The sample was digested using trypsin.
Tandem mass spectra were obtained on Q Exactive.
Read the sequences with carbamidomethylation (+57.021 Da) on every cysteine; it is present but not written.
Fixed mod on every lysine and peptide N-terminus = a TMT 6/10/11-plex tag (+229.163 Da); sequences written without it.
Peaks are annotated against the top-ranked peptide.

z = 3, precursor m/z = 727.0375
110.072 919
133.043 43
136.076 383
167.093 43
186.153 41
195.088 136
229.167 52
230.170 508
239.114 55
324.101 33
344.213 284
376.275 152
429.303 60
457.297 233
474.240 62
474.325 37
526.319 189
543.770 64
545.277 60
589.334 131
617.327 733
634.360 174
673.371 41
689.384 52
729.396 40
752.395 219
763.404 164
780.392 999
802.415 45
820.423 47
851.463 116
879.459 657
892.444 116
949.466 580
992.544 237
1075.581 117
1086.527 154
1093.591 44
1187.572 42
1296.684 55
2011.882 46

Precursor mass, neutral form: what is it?
Take the m/z, subtract 1.00728, multiply what remains by 3, and you get 2178.091 Da.

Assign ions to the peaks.
- immonium H, 110.072
- immonium C(cam), 133.043
- immonium Y, 136.076
- int(HG-CO), 167.093
- int(HG), 195.088
- tag ion, 230.170
- int(TH), 239.114
- int(CY), 324.101
- b_1, 344.213
- a_2, 429.303
- b_2, 457.297
- y_7^2+, 543.770
- a_3, 589.334
- b_3, 617.327
- y_3, 634.360
- int(GEEK), 673.371
- a_4, 752.395
- y_4, 763.404
- b_4, 780.392
- a_5, 851.463
- b_5, 879.459
- y_5, 892.444
- y_6, 949.466
- b_6, 992.544
- b_7-H2O, 1075.581
- y_7, 1086.527
- b_7, 1093.591
- y_8, 1187.572

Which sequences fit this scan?
NICYVITHGEEKEE (0.99)

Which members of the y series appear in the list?
y3, y4, y5, y6, y7 and y8.

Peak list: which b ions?
b1, b2, b3, b4, b5, b6 and b7.